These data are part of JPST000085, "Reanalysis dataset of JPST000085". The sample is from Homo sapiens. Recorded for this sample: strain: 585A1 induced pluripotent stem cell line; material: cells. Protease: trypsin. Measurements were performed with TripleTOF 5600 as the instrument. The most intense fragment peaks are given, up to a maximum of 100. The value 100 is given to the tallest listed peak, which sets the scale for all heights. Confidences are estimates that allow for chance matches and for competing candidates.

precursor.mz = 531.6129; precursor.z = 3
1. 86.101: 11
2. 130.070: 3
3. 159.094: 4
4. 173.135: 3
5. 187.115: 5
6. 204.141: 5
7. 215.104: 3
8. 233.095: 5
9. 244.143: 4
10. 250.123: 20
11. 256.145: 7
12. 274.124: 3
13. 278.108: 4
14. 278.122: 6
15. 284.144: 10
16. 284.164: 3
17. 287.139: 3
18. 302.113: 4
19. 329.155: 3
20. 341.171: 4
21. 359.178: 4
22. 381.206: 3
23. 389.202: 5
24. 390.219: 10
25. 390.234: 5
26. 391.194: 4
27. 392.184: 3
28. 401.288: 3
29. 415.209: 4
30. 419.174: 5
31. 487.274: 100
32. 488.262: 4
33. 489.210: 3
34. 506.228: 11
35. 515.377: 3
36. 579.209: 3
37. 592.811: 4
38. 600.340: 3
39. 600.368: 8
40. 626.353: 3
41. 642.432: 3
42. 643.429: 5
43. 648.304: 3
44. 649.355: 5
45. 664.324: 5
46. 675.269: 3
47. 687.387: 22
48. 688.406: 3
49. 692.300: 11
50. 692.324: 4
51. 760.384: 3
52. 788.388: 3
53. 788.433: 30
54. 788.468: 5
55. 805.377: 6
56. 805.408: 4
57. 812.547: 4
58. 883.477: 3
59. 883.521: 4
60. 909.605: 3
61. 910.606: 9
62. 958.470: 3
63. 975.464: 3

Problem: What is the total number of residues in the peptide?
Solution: 13 residues in total.

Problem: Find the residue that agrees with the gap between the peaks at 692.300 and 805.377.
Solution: Measured gap 113.077 versus residue mass 113.084: a match to leucine or isoleucine (L/I).

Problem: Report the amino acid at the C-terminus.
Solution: Lysine [K].

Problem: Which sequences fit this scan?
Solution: {"NYLDWLTSIPWGK": "99%"}

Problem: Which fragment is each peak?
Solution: [(159.094, "imm W"), (250.123, "a2"), (302.113, "int DW"), (390.219, "y3"), (391.194, "b3"), (392.184, "int YLD"), (487.274, "y4"), (506.228, "b4"), (592.811, "y10-H2O(2+)"), (600.340, "y5"), (649.355, "y11-H2O(2+)"), (675.269, "b5-NH3"), (687.387, "y6"), (692.300, "b5"), (788.433, "y7"), (805.377, "b6"), (883.521, "y8-H2O"), (975.464, "b8-H2O")]

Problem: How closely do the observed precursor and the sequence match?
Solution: With a calculated m/z of 531.6084, the error comes to +8.4 ppm.

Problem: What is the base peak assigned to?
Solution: The signal at m/z 487.274 corresponds to y4, namely the last 4 residues (PWGK), charge 1+.